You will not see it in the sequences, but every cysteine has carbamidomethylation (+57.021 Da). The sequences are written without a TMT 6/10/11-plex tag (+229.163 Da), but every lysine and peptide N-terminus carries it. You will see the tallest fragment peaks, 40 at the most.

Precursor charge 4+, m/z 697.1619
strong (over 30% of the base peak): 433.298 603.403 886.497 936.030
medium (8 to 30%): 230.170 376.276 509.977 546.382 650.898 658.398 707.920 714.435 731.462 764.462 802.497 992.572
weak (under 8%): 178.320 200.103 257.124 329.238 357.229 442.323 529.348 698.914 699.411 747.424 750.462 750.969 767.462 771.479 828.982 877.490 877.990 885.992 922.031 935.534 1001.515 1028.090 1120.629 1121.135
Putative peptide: VISELN(+0.98)GKNIEDVIAQGIGK, fair or VISELNGKN(+0.98)IEDVIAQGIGK, speculative
From protein: Large ribosomal subunit protein P2 (RPLP2, P05387) | Location: 42-61 | Observed mass: 2784.618 Da
Fragment annotation, assuming the first: 376.28 is y1 +K, 433.30 is y2 +G, 546.38 is y3 +I, 603.40 is y4 +G, 731.46 is y5 +Q, 802.50 is y6 +A, 329.24 is b1 +V, 442.32 is b2 +I, 658.40 is b4 +SE, 771.48 is b5 +L, 650.90 is b8^2 +N(+0.98)GK, 707.92 is b9^2 +N, 764.46 is b10^2 +I, 828.98 is b11^2 +E, 936.03 is b13^2 +DV, 992.57 is b14^2 +I, 1028.09 is b15^2 +A, 1120.63 is b17^2 +QG, 714.44 is y5-17, 698.91 is b9-18^2, 699.41 is b9-17^2, 877.49 is b12-18^2, 877.99 is b12-17^2, 200.10 is AQ internal, 257.12 is AQG internal, 230.17 is whole tag, 1121.14 is b17^2 isotope

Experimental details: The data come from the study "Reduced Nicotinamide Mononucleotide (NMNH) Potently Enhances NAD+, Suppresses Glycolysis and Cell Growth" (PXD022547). The sample analysed here came from Homo sapiens. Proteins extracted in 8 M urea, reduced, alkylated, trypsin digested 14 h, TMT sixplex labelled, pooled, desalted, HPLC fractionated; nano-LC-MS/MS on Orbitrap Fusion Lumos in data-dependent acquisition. Conditions of this sample: material: cultured cells. Enzyme: trypsin. Note that the data were acquired on Orbitrap Fusion Lumos with HCD fragmentation.